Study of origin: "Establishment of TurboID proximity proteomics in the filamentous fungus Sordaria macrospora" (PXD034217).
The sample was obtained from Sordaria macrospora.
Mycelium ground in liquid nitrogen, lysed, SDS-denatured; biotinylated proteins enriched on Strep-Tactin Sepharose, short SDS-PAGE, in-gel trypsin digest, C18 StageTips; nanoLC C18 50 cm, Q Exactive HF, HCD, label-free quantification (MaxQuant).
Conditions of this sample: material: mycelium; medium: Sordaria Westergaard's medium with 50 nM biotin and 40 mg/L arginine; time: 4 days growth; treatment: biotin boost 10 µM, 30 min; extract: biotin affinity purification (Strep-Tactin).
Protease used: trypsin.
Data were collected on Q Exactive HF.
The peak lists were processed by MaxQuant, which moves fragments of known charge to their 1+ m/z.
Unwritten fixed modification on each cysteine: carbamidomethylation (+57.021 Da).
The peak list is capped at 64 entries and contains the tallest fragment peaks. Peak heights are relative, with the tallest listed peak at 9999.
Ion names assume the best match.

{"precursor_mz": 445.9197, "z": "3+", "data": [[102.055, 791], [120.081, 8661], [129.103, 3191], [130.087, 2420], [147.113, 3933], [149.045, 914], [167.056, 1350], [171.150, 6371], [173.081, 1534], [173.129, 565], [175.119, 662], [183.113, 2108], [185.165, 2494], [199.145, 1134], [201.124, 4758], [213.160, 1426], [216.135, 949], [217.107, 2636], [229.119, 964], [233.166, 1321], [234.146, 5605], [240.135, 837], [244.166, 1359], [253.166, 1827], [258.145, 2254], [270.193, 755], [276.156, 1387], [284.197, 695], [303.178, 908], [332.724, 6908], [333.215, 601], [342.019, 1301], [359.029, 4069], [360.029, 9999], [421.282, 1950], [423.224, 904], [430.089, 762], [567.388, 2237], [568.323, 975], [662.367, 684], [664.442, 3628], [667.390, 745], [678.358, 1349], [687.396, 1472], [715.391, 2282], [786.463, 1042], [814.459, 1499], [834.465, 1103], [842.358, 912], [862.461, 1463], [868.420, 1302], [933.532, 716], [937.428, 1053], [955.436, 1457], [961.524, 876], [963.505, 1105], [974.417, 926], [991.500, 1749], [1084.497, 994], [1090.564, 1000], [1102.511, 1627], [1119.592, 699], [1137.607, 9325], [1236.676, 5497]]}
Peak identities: 147.113 = y1, 276.156 = y2, 423.224 = y3, 868.420 = y7, 1137.607 = y9, 1236.676 = y10, 199.145 = b2, 129.103 = y1-18, 130.087 = y1-17, 258.145 = y2-18, 1119.592 = y9-18, 171.150 = a2, 102.055 = immonium E, 120.081 = immonium F
ID: VVLRPSNFFEK [99%]
PTMs: none; Formula: C63H98N16O16; Intensity explained: 35%; Bonds covered: 6 of 10; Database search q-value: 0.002; Protein match: Amine oxidase (SMACR_08598, A0A8S8ZVK4); Neutral mass: 1334.737 Da; Residues the ladder does not order: L3-R4, P5-F8